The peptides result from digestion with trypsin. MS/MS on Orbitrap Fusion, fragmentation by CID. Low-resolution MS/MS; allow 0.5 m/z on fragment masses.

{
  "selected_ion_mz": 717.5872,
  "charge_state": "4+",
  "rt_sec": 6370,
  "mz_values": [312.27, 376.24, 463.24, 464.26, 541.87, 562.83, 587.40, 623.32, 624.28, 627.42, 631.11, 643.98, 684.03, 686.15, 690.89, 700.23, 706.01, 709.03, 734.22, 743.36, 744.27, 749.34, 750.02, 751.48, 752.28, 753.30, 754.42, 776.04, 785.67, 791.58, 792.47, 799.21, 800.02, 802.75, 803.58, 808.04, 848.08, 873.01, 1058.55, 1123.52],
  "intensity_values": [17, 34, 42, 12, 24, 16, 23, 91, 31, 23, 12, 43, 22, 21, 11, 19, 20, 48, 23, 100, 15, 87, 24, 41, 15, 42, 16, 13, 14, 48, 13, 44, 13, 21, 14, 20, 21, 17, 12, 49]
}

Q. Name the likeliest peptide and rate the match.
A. (tmt)-AYC(cam)EPC(cam)YINTLEQC(cam)NVC(cam)SK(tmt)
Chance of being right: 99%

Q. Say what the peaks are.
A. 312.27 (y(3)++), 376.24 (y(1)), 463.24 (y(2)), 562.83 (y(7)++), 587.40 (b(7)++), 623.32 (y(3)), 627.42 (y(8)++), 684.03 (y(9)++), 734.22 (y(10)++), 751.48 (b(10)++), 753.30 (b(4)), 754.42 (b(4) 13C), 791.58 (y(11)++), 808.04 (b(11)++), 848.08 (y(12)++)